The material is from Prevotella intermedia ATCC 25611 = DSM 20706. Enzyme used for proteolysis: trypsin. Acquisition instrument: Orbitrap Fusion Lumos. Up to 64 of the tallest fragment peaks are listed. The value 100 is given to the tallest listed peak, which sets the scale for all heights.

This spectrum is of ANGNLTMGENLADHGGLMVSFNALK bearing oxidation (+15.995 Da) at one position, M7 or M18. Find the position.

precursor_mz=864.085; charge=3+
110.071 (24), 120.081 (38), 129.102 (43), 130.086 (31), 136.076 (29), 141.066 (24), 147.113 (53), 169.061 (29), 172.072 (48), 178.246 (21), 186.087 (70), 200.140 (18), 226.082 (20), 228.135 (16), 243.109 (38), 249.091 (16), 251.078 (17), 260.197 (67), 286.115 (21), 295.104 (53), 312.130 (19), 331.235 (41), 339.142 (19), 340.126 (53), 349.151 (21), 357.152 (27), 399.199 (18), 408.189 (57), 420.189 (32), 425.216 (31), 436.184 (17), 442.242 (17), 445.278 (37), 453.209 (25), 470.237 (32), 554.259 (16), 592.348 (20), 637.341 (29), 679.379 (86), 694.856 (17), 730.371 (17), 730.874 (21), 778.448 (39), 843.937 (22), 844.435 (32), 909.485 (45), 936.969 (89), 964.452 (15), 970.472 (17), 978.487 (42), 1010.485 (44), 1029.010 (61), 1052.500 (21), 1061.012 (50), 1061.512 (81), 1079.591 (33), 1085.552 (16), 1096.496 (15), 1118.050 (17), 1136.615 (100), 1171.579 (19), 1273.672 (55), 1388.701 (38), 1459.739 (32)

It sits on M7: ANGNLTM[Oxidation]GENLADHGGLMVSFNALK. M7 accounts for y18++ at 936.969, y11 at 1136.615 and y12 at 1273.672, which M18 cannot do.

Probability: 0.99
Annotation: 110.071 -> H immonium; 120.081 -> F immonium; 129.102 -> y1-H2O; 130.086 -> y1-NH3; 147.113 -> y1; 169.061 -> b2-NH3; 172.072 -> int(NG); 186.087 -> b2; 200.140 -> int(NL-CO); 226.082 -> b3-NH3; 228.135 -> int(NL); 243.109 -> b3; 249.091 -> int(TM[Oxidation]); 260.197 -> y2; 286.115 -> int(NGN); 331.235 -> y3; 339.142 -> b4-H2O; 340.126 -> b4-NH3; 349.151 -> int(SFN); 357.152 -> b4; 399.199 -> int(NGNL); 420.189 -> int(SFNA); 442.242 -> a5; 445.278 -> y4; 453.209 -> b5-NH3; 470.237 -> b5; 554.259 -> b6-NH3; 592.348 -> y5; 637.341 -> y12++; 679.379 -> y6; 694.856 -> y13++; 730.371 -> y14++; 730.874 -> y14++ M+1; 778.448 -> y7; 843.937 -> y16++; 844.435 -> y16++ M+1; 909.485 -> y8; 936.969 -> y18++; 978.487 -> y19-CH4SO++; 1010.485 -> y19++; 1029.010 -> y20-CH4SO++; 1052.500 -> y20-NH3++; 1061.012 -> y20++; 1061.512 -> y20++ M+1; 1079.591 -> y10; 1136.615 -> y11; 1273.672 -> y12; 1388.701 -> y13; 1459.739 -> y14